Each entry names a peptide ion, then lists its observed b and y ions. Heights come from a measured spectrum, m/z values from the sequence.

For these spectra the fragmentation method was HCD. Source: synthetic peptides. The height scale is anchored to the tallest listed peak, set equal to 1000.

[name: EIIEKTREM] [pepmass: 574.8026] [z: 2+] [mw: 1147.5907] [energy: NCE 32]
mz;height;annotation
150.058;20;y1
243.134;510;b2
332.676;60;y5^2
356.218;50;b3
397.197;90;y6^2
435.202;80;y3
435.756;40;b7^2
453.739;470;y7^2
500.277;110;b8^2
510.281;140;y8^2
536.250;370;y4
664.345;630;y5
793.387;1000;y6
906.471;830;y7

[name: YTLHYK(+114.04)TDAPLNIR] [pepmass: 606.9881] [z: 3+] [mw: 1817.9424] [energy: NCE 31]
mz;height;annotation
175.119;100;y1
265.118;90;b2
288.203;30;y2
306.695;380;y5^2
342.214;20;y6^2
402.246;170;y3
460.735;40;b6^2
515.261;110;b4
515.330;200;y4
568.772;40;b8^2
571.320;30;y9^2
604.291;30;b9^2
612.383;1000;y5
678.325;80;b5
683.420;360;y6
721.381;110;y11^2
777.923;70;y12^2
798.447;200;y7
828.447;80;y13^2
899.495;170;y8
920.462;40;b6
1021.510;30;b7
1141.632;30;y9
1207.574;30;b9

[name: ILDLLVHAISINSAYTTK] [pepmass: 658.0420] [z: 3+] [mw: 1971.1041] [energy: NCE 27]
mz;height;annotation
147.113;10;y1
227.175;270;b2
248.160;30;y2
342.202;180;b3
349.208;40;y3
402.753;20;b7^2
438.271;40;b8^2
455.286;40;b4
512.271;40;y4
538.329;10;b10^2
568.370;10;b5
583.309;40;y5
653.344;180;y12^2
670.341;70;y6
702.878;90;y13^2
759.420;80;y14^2
784.384;170;y7
815.962;120;y15^2
873.475;1000;y16^2
875.535;80;b8
897.468;40;y8
930.017;350;y17^2
984.500;170;y9
988.619;30;b9
1075.651;40;b10
1097.584;80;y10
1168.621;80;y11
1305.680;60;y12

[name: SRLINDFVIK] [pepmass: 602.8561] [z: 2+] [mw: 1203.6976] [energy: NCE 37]
mz;height;annotation
147.113;350;y1
244.140;40;b2
260.197;230;y2
350.193;80;b6^2
357.224;30;b3
359.265;20;y3
423.727;20;b7^2
470.309;50;b4
506.334;40;y4
584.352;50;b5
699.378;1000;b6
735.404;10;y6
846.447;570;b7
848.488;20;y7
945.515;420;b8
1058.599;50;b9